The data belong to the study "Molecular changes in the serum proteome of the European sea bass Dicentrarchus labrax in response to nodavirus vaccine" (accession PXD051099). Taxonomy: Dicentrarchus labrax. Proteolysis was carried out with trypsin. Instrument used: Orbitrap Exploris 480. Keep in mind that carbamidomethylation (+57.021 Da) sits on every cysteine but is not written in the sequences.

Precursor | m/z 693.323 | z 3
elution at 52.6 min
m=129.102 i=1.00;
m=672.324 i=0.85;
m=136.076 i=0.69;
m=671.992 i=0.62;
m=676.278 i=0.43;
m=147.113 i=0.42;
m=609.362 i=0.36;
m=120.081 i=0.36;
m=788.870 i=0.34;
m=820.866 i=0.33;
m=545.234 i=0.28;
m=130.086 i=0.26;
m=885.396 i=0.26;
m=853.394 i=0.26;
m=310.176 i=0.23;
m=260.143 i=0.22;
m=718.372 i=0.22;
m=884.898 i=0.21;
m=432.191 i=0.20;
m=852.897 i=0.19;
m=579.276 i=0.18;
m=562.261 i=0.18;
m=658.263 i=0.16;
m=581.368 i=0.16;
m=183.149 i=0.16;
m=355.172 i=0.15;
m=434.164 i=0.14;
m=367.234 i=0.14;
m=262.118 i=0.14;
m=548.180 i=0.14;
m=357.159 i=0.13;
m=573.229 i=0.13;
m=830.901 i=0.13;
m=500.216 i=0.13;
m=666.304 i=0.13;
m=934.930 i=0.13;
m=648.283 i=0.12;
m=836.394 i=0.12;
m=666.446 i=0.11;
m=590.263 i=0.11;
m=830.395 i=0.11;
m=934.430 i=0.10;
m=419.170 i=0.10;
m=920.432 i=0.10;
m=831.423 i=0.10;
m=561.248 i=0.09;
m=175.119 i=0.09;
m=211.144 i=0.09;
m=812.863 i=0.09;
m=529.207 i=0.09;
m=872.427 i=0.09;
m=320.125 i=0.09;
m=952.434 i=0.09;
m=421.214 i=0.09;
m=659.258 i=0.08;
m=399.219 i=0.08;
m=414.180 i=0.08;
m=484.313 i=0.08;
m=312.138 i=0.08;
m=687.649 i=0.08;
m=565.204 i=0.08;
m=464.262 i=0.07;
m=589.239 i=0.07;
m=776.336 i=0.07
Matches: {"RM[Oxidation]DGSVNFYRPWDQYK": "90%"}
Monoisotopic mass: 2076.9476 Da
Explained intensity: 48%
Precursor neutral mass: 2076.947 Da
Order not shown by the fragments: R1-D3, G4-N7, F8-R10, P11-D13
Fragment matches: 147.113 is y1; 310.176 is y2; 836.394 is y6; 830.395 is y13²⁺; 419.170 is b3; 776.336 is b7; 820.866 is b13²⁺; 884.898 is b14²⁺; 129.102 is y1-H2O; 130.086 is y1-NH3; 952.434 is y15-H2O²⁺; 355.172 is b3-CH4SO; 671.992 is precursor-CH4SO³⁺; 687.649 is precursor-NH3³⁺; 120.081 is imm. F; 136.076 is imm. Y; 672.324 is precursor-CH4SO³⁺+i; 830.901 is y13²⁺+i; 885.396 is b14²⁺+i